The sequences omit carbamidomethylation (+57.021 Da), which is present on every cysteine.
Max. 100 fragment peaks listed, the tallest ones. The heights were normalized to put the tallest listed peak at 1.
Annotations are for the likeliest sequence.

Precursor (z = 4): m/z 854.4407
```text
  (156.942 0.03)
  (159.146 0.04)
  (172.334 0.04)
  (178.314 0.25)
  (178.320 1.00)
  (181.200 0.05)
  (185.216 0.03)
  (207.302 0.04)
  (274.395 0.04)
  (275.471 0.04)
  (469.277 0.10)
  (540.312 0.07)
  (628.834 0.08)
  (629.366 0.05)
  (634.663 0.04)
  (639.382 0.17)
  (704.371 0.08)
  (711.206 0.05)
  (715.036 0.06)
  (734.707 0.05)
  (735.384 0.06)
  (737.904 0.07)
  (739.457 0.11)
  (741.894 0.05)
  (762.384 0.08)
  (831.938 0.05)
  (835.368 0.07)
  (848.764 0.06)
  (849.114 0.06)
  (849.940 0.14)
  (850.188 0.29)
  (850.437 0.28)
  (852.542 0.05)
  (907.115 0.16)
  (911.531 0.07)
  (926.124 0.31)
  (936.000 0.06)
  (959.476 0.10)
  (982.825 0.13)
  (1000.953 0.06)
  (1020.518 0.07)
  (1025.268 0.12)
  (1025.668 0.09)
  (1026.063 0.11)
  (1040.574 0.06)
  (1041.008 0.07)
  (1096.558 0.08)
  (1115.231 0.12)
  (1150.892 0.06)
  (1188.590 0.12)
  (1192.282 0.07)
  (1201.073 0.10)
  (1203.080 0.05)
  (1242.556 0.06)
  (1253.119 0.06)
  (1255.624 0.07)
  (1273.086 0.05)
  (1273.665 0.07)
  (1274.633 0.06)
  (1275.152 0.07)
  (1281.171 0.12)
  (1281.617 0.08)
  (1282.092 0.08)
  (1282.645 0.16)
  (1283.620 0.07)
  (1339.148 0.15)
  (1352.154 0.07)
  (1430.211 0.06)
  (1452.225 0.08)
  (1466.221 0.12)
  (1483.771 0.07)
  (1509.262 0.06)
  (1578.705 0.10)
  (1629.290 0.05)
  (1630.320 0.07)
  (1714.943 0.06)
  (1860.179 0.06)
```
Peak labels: 907.115 -> y23+++, 926.124 -> y24+++, 982.825 -> y26+++, 1020.518 -> y27+++, 739.457 -> z6+, 852.542 -> z7+, 1188.590 -> z20++, 1253.119 -> z21++, 1352.154 -> z23++, 1430.211 -> z25++, 469.277 -> b5+, 540.312 -> b6+, 639.382 -> b7+, 911.531 -> c10+, 1040.574 -> c11+, 1483.771 -> c15+, 1201.073 -> c23++, 1339.148 -> c25++, 849.940 -> p-H2O++++, 850.188 -> p-NH3++++, 850.437 -> p-NH3++++ iso1
Assignment: GGQIIAVGTPEQVSEM[+15.9949]PQSHTGYYLKPLLER
Certainty: 0.90
Modified residues: oxidation on M16
Precursor error: +1.4 ppm
Share of listed intensity explained: 35%
Cleavages seen: 11 of 30
Measured neutral mass: 3413.734 Da
Residues the ladder does not order: G1-I4, T9-P10, Q12-E15, M16-Y23, K26-R31

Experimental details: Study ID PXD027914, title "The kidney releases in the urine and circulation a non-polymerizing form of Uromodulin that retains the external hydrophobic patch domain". The sample: organism: Homo sapiens; method: Orbitrap Fusion Lumos, trypsin digest, EThcD. The proteins had been digested by trypsin. Fragmentation type: EThcD.